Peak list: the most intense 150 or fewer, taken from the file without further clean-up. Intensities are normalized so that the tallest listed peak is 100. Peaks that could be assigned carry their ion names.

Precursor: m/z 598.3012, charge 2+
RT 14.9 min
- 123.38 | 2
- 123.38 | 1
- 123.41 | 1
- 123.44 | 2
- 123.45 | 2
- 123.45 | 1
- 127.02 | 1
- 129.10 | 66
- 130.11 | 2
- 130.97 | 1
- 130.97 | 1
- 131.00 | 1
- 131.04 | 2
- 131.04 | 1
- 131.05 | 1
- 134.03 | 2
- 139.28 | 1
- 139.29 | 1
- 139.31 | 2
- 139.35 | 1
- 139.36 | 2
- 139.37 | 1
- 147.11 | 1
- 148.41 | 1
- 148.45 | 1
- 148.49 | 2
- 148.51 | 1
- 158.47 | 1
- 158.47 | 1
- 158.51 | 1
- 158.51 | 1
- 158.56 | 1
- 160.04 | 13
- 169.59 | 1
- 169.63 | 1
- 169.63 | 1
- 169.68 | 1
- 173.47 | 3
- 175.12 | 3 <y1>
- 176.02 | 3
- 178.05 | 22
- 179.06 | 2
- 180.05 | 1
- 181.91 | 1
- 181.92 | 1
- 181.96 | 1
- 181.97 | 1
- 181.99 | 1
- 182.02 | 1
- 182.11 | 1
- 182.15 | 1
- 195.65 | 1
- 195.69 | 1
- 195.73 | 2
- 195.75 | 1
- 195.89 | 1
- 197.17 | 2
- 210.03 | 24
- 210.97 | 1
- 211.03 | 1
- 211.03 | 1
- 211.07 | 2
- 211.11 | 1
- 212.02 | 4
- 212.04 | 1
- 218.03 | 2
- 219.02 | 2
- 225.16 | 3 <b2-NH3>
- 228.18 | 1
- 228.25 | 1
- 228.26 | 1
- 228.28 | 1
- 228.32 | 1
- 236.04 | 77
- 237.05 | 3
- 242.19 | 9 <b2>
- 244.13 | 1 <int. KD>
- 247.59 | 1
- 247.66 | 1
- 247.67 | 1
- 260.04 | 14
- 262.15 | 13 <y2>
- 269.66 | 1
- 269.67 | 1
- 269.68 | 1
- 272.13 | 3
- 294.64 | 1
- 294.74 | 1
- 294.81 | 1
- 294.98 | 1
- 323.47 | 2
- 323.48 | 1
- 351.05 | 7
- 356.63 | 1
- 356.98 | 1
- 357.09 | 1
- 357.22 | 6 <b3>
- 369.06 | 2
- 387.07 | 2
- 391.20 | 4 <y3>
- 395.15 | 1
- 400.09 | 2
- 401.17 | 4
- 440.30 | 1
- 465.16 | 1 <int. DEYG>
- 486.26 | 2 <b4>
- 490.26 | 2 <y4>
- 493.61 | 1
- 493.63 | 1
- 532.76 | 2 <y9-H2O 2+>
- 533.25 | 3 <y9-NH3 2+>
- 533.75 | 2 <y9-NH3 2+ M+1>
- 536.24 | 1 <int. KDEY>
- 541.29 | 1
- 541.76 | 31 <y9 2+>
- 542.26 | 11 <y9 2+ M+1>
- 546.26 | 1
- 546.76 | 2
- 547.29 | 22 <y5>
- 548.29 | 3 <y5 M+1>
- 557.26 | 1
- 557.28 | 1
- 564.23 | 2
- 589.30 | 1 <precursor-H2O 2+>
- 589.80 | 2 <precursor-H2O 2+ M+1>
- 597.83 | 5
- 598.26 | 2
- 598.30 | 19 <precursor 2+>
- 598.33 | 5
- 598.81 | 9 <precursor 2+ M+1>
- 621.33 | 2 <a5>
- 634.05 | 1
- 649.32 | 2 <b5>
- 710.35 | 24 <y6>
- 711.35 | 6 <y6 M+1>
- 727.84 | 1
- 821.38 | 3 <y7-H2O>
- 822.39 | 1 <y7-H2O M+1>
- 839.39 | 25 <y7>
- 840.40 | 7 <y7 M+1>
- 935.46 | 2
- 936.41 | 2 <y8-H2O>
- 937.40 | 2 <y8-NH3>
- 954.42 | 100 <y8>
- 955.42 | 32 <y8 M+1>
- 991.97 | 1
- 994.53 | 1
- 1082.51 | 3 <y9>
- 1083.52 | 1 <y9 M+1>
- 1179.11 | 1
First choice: LKDEYGVESR (prob. 0.99)
Elemental formula: C51H82N14O19
Calculated mass: 1194.5881 Da
Share of listed intensity explained: 48%
Bonds covered: 9 of 9
Protein match: Peptide chain release factor 3 (pfrC, Q1Q7N1)
Residues: 470-479
Organism: Kuenenia stuttgartiensis
Order not shown by the fragments: none

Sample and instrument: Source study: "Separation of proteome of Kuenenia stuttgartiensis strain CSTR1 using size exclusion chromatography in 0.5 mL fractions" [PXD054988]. Source species: Candidatus Kuenenia stuttgartensis. Experimental condition: run type: fraction series; strain: CSTR1; material: cell extract; extract: size exclusion fraction F18 (0.5 mL); fraction: F18. Digestion: trypsin. Spectra were recorded on Orbitrap Fusion using HCD fragmentation.